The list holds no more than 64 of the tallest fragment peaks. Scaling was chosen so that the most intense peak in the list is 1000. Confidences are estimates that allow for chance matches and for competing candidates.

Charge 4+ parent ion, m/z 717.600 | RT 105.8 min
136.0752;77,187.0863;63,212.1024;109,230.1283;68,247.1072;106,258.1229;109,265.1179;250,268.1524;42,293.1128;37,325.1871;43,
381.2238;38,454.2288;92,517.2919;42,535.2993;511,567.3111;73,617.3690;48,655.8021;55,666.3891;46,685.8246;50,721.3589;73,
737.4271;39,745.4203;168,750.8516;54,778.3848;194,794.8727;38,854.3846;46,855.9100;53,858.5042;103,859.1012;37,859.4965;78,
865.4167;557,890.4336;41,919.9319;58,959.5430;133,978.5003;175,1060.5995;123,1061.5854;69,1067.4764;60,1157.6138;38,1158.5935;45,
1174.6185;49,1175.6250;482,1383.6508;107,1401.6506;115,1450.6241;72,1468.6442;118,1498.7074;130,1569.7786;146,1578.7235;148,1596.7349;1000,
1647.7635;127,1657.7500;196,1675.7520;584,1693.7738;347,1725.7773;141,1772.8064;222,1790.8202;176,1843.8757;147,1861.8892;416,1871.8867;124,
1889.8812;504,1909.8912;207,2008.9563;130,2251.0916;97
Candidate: EYPNIEIVAIEPEASPVLSGGEPGPHK and a calcium ion in place of two protons (+37.947 Da), position not fixed by the fragments
ID confidence: 0.90
Source protein: Cysteine synthase (cysK, P63870); Residues: 195-221; Taxon: Staphylococcus aureus; Neutral mass: 2866.371 Da
Labelled peaks:
381.2238  y3
535.2993  y5
268.1524  y5(2+)
721.3589  y7
778.3848  y8
865.4167  y9
978.5003  y10
1174.6185  y12
1596.7349  y16
1725.7773  y17
919.9319  y18(2+)
1909.8912  y19
2008.9563  y20
2251.0916  y22
859.1012  y25(3+)
293.1128  b2
1693.7738  b15
1790.8202  b16
1889.8812  b17
1578.7235  y16-H2O
854.3846  y17-H2O(2+)
1675.7520  b15-H2O
1772.8064  b16-H2O
1871.8867  b17-H2O
265.1179  a2
1861.8892  a17
212.1024  internal-PN
325.1871  internal-PNI
454.2288  internal-PNIE
567.3111  internal-PNIEI
136.0752  imm. Y

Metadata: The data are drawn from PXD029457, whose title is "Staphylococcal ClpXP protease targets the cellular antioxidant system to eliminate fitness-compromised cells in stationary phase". The sample analysed here came from Staphylococcus aureus. Digestion was done with trypsin. Instrument = Orbitrap Fusion Lumos.